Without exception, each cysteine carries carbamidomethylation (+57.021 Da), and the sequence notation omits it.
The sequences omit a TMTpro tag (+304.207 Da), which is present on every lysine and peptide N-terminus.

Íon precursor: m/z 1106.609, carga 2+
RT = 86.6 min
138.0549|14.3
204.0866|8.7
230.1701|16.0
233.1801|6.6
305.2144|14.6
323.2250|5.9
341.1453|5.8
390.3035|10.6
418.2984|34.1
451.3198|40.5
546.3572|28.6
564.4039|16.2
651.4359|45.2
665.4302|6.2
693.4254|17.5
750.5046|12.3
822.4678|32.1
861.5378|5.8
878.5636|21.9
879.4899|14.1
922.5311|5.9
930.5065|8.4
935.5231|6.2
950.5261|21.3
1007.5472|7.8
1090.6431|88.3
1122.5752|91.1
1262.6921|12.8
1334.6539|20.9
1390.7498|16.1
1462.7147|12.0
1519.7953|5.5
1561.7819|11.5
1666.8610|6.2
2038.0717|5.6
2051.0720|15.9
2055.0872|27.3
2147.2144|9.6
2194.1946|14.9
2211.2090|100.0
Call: LQFEGAGDPDQVSLK
Match probability: 99%
Matched intensity: 72%
Bonds covered: 13 of 14
Observed mass: 2211.203 Da
Peaks accounted for: [(305.2144, "cleaved tag"), (341.1453, "internal PDQ"), (390.3035, "a1"), (418.2984, "b1"), (451.3198, "y1"), (546.3572, "b2"), (564.4039, "y2"), (651.4359, "y3"), (665.4302, "a3"), (693.4254, "b3"), (750.5046, "y4"), (822.4678, "b4"), (861.5378, "y5-NH3"), (878.5636, "y5"), (879.4899, "b5"), (922.5311, "a6"), (950.5261, "b6"), (1007.5472, "b7"), (1090.6431, "y7"), (1122.5752, "b8"), (1262.6921, "y9"), (1334.6539, "b10"), (1390.7498, "y11"), (1462.7147, "b11"), (1519.7953, "y12"), (1561.7819, "b12"), (1666.8610, "y13")]

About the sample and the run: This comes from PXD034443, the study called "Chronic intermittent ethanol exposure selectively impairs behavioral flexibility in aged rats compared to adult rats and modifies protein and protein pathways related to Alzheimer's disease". The sample comes from Rattus norvegicus. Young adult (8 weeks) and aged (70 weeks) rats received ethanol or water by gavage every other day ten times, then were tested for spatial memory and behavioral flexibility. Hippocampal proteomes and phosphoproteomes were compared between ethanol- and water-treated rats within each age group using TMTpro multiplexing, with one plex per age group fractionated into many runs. Sample conditions: material: hippocampus; time: young adult (8 weeks old at start); tmt mix: ethanol gavage and water gavage rats; fraction: 1. The proteins were cleaved with trypsin. For these measurements the instrument was Q Exactive HF.